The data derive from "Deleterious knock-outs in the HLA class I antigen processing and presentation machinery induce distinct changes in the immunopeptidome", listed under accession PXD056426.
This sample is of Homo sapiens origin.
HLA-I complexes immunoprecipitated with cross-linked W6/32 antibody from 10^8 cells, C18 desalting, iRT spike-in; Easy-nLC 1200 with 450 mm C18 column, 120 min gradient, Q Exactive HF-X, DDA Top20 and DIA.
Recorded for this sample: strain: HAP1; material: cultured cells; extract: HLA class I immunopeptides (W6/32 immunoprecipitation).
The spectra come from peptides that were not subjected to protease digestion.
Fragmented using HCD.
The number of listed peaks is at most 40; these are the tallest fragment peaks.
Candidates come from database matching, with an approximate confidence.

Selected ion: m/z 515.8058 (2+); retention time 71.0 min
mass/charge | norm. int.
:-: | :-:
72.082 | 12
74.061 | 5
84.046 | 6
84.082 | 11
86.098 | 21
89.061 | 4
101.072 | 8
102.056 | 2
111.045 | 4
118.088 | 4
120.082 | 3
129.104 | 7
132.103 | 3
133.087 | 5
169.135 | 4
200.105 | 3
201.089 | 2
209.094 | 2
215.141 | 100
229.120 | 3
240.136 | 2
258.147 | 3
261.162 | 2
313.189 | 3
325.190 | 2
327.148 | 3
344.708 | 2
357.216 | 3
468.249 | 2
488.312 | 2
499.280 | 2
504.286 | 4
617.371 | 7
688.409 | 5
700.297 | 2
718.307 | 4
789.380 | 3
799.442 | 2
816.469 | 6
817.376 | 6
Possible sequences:
1. TLRTSKEPV, probability 70%
2. EKRLKEDI, probability 15%
More than one sequence is compatible with the scan.
Assignments, taking the likeliest candidate:
118.088	y1
215.141	b2
816.469	b7
799.442	b7-NH3
74.061	a1
240.136	internal KE-H2O
258.147	internal KE
72.082	Imm-V
84.046	Imm-E-H2O
84.082	Imm-K-NH3
86.098	Imm-L/I
102.056	Imm-E